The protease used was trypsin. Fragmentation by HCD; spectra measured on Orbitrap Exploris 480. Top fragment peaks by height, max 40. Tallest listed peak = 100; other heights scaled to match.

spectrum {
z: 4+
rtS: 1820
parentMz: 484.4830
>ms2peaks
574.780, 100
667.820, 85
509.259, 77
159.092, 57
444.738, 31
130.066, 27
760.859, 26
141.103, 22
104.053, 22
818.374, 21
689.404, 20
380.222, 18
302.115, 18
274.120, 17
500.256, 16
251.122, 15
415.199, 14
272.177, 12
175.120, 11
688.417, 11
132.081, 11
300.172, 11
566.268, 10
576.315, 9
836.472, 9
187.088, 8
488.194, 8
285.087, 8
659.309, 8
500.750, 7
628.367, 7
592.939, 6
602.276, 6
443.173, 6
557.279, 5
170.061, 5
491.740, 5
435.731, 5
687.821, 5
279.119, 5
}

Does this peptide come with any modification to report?
No reportable modification.

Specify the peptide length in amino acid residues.
Residue count: 14.

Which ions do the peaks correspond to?
m/z 175.12: y1
m/z 444.74: y7^2
m/z 509.26: y8^2
m/z 574.78: y9^2
m/z 667.82: y10^2
m/z 760.86: y11^2
m/z 818.37: y12^2
m/z 300.17: b2
m/z 415.20: b3
m/z 557.28: y4-17
m/z 435.73: y7-18^2
m/z 500.26: y8-18^2
m/z 500.75: y8-17^2
m/z 566.27: y9-17^2
m/z 659.31: y10-17^2
m/z 272.18: a2
m/z 274.12: internal WD-28
m/z 302.12: internal WD
m/z 488.19: internal WDW
m/z 104.05: imm(M)
m/z 159.09: imm(W)

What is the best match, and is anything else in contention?
IWDWWMEEGKNRER - high

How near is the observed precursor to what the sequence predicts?
The m/z should be 484.4796 in theory, so the error is +7.0 ppm.

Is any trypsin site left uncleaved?
2 (after K10 and R12).

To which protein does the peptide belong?
Sulfite reductase, dissimilatory-type subunit alpha (dsvA, P45574, Nitratidesulfovibrio vulgaris), residues 365 to 378.